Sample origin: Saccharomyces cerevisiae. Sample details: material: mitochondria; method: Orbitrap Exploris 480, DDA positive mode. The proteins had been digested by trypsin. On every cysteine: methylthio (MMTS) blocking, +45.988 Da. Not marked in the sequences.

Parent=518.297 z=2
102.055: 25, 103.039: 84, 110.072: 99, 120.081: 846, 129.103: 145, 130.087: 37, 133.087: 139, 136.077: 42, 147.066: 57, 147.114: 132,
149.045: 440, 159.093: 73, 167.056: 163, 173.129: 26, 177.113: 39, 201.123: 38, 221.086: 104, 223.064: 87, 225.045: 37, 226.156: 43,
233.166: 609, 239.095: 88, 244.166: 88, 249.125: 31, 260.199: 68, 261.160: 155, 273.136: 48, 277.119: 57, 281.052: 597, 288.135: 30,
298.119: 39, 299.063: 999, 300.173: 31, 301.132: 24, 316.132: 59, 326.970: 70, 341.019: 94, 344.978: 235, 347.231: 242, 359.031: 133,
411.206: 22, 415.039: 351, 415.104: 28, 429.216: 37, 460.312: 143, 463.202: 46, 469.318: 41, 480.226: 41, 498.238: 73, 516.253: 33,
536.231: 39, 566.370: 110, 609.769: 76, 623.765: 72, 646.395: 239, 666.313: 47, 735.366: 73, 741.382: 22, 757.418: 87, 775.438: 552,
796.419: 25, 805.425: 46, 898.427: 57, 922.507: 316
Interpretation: LFEWLSLK
Reliability: almost certain, 99%
Other contenders: none found
Molecular formula: C52H78N10O12
Monoisotopic mass: 1034.5801 Da
Explained intensity: 41%
Bond coverage: 7 of 7
Source protein: Protein FMP27, mitochondrial (FMP27, Q06179)
Residues: 2465-2472
Organism: Saccharomyces cerevisiae
Precursor neutral mass: 1034.579 Da
Identified fragments:
m/z 102.055: Imm-E
m/z 120.081: Imm-F
m/z 129.103: y1-H2O
m/z 130.087: y1-NH3
m/z 147.114: y1
m/z 159.093: Imm-W
m/z 233.166: a2
m/z 260.199: y2
m/z 261.160: b2
m/z 347.231: y3
m/z 411.206: internal EWL-H2O
m/z 429.216: internal EWL
m/z 460.312: y4
m/z 463.202: internal FEW
m/z 646.395: y5
m/z 775.438: y6
m/z 922.507: y7